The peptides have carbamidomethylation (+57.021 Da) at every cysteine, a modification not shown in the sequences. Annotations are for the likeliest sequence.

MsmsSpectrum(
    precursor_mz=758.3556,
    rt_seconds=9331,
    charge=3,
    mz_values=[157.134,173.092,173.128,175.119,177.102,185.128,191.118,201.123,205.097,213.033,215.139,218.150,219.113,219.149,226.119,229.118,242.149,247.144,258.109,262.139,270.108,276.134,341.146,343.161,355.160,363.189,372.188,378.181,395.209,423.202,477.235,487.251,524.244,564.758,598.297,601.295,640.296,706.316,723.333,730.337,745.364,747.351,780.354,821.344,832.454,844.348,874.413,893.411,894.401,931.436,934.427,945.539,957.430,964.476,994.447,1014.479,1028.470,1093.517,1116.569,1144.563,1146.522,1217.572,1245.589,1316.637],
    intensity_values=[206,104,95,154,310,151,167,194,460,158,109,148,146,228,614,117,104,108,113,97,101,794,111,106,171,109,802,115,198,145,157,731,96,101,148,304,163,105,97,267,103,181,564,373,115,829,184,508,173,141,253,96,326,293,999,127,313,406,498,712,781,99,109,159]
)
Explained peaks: 262.139 is y2 +DK, 363.189 is y3 +T, 477.235 is y4 +N, 640.296 is y5 +Y, 844.348 is y7 +GM[Oxidation], 957.430 is y8 +L, 1028.470 is y9 +A, 247.144 is b2 +FV, 598.297 is b5 +VHD, 745.364 is b6 +F, 874.413 is b7 +E, 931.436 is b8 +G, 1146.522 is b11 +TGG, 1245.589 is b12 +V, 1316.637 is b13 +A, 173.092 is y3-H2O 2+, 723.333 is y6-CH4SO, 780.354 is y7-CH4SO, 964.476 is y9-CH4SO, 1014.479 is b9-H2O, 564.758 is b11-H2O 2+, 219.149 is a2, 242.149 is internal ALG
Proposed peptide: FVVHDFEGTGGVALGM[Oxidation]YNTDK (firm)
Mods: oxidation on M16 | Calculated mass: 2272.0470 Da | Precursor error: -0.9 ppm | Share of listed intensity explained: 32% | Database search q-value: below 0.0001 | Protein match: Isocitrate dehydrogenase [NADP] (idh1, Q802Y2) | Protein's organism: Danio rerio | Observed mass: 2272.045 Da | Order not fixed by the main ion series: F1-V2, V3-D5, T9-G11, G15-M16, D20-K21
Probably mixed in: GFAFVTYENPGDAK/2 at m/z 758.36, with 205.097 is b2, 218.150 is y2, 276.134 is b3, 423.202 is b4, 487.251 is y5, 601.295 is y6, 730.337 is y7, 994.447 is y9, 1093.517 is y10

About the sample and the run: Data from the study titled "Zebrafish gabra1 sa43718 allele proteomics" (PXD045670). The specimen is from Danio rerio. Conditions of this sample: material: whole brain homogenate. The proteins were cleaved with trypsin. The spectra were recorded on Q Exactive.